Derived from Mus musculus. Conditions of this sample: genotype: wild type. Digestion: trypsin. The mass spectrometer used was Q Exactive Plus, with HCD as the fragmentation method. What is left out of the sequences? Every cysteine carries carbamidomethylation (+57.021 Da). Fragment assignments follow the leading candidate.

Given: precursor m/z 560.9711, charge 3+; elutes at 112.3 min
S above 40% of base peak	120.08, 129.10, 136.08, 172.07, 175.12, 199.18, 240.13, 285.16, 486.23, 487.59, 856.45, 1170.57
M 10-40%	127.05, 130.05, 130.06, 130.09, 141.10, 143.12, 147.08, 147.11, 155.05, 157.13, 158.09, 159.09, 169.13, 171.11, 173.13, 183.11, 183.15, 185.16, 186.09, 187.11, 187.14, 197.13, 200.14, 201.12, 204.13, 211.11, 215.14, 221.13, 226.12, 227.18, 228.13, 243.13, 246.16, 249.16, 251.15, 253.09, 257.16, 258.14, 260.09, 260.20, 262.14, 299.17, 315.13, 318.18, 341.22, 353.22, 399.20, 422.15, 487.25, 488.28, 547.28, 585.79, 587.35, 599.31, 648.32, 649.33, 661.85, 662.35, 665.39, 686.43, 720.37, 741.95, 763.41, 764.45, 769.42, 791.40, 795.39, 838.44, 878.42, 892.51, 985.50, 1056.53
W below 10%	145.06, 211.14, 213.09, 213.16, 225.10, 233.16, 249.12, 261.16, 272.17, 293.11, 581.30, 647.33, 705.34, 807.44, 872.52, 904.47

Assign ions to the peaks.
mz,ion
147.11,y(1) +K
262.14,y(2) +D
399.20,y(3) +H
486.23,y(4) +S
599.31,y(5) +L
769.42,y(7) +GL
856.45,y(8) +S
985.50,y(9) +E
1056.53,y(10) +A
1170.57,y(11) +N
585.79,y(11) 2+
172.07,b(2) +GN
285.16,b(3) +L
129.10,y(1)-H2O
130.09,y(1)-NH3
581.30,y(5)-H2O
838.44,y(8)-H2O
155.05,b(2)-NH3
257.16,a(3)
240.13,internal SGL-H2O
258.14,internal SGL
299.17,internal INA
315.13,internal NAE
341.22,internal NLL

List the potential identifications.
{"GNLLINAESGLLSHDK": "99%"}

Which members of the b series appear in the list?
b2 and b3.

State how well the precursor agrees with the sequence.
The m/z calculates to 560.9687, so the error is +4.3 ppm.

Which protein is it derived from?
Synaptotagmin-11 (Syt11, Q9R0N3), residues 92 to 107.